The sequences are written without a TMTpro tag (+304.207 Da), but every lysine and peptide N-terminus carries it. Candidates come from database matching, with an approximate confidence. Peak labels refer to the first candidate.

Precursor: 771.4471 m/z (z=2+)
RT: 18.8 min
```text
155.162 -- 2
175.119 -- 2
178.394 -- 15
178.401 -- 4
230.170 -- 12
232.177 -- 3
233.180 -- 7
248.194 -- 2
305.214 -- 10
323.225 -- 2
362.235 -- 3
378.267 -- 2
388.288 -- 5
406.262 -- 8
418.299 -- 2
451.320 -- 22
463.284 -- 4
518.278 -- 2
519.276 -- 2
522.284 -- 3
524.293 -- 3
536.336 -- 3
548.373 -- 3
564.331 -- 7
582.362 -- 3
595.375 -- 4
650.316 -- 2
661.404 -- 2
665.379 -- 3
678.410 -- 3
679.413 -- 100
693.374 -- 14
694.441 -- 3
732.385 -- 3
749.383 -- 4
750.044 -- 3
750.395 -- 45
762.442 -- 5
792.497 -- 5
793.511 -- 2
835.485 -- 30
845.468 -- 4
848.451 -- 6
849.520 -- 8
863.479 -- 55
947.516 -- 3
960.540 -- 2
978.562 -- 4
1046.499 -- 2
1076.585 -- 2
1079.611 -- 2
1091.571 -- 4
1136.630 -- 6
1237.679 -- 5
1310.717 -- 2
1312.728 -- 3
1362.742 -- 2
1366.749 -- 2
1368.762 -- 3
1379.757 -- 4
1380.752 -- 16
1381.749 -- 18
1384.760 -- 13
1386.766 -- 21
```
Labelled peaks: 451.32 is y1 | 582.36 is y2 | 679.41 is y3 | 792.50 is y4 | 849.52 is y5 | 978.56 is y6 | 1079.61 is y7 | 1136.63 is y8 | 406.26 is b1 | 463.28 is b2 | 564.33 is b3 | 693.37 is b4 | 750.40 is b5 | 863.48 is b6 | 960.54 is b7 | 1091.57 is b8 | 661.40 is y3-18 | 732.39 is b5-18 | 845.47 is b6-18 | 378.27 is a1 | 536.34 is a3 | 665.38 is a4 | 835.49 is a6 | 762.44 is prec-18^2 | 305.21 is tag ion
What it could be:
#1 TGTEGIPMK, 0.99
Precursor error: +1.1 ppm; Bond coverage: 8 of 8; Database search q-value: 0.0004; Source protein: Acetyl-coenzyme A synthetase 2 (ACS2, P52910); Location: 236-244; Species: Saccharomyces cerevisiae; Measured neutral mass: 1540.880 Da; Order not fixed by the main ion series: none

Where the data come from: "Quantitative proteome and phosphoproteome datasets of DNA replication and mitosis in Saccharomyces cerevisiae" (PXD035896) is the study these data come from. Sample species: Saccharomyces cerevisiae. Sample conditions: strain: W303; material: cells; genotype: wild type; medium: YEPD (yeast extract, peptone, glucose); method: TMT isobaric labelling. The digest was prepared with trypsin. The data were collected using HCD fragmentation.